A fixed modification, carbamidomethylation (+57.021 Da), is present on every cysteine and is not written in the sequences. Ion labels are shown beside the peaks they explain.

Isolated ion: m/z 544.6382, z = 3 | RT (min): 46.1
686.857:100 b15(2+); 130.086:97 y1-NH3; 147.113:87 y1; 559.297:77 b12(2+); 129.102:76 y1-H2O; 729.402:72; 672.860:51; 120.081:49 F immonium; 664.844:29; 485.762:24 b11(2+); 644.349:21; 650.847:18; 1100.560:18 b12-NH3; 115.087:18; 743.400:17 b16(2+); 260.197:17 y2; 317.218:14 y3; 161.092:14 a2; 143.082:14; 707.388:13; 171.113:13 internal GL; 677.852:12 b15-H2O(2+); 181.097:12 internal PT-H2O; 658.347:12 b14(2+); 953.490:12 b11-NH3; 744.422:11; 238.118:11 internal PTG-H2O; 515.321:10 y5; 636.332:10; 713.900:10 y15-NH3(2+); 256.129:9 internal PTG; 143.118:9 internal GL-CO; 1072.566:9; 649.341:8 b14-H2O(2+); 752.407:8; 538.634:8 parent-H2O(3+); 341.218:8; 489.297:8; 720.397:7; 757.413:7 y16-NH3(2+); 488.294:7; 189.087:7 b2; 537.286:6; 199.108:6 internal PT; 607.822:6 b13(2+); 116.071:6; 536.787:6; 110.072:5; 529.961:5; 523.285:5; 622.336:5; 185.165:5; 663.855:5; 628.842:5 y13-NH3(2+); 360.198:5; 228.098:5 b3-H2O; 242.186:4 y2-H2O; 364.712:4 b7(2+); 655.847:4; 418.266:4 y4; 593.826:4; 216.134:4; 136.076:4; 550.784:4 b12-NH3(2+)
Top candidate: TSGLRGRGGAGFPTGLK (confident, 99%)
Modified residues: none
Theoretical neutral mass: 1630.8903 Da
Explained intensity: 67%
Bonds covered: 8 of 16
Taxon: Mus musculus
Neutral mass: 1630.893 Da

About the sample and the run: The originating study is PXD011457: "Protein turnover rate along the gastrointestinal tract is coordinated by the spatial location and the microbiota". The sample analysed here came from Mus musculus. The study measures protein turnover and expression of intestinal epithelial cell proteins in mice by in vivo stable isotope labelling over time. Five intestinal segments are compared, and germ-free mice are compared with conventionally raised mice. The protease here was trypsin. For these spectra the fragmentation method was HCD.